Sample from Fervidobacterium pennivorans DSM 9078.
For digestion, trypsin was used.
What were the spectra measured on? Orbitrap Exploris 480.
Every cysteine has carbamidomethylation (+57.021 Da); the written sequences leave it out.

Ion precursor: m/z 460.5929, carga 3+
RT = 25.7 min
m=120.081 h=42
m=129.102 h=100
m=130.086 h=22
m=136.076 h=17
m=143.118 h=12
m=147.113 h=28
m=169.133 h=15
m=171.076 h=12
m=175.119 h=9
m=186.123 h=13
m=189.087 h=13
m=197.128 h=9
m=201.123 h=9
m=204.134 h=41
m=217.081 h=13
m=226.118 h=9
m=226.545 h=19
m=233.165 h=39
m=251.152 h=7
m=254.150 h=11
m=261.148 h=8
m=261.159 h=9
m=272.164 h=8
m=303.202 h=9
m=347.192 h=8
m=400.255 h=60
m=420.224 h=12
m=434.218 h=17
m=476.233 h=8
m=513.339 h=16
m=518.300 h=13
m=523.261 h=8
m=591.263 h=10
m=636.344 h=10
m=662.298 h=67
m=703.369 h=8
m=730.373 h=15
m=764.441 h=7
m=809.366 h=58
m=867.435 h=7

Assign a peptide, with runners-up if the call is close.
TDKTGNIHIPVGK (prob. 99%)

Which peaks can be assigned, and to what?
147.113,y1
204.134,y2
303.202,y3
400.255,y4
513.339,y5
518.300,y10^2
217.081,b2
730.373,b7
867.435,b8
434.218,b8^2
129.102,y1-H2O
130.086,y1-NH3
186.123,y2-H2O
189.087,a2
254.150,int(PVG)

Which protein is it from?
Large ribosomal subunit protein uL1 (rplA, H9UCM6), residues 166 to 178.

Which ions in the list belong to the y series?
y1, y2, y3, y4, y5 and y10.

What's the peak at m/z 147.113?
m/z 147.113 represents y1, namely the last residue (K), charge 1+.

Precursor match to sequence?
Taking 460.5929 as the calculated m/z, the error equals 0.0 ppm.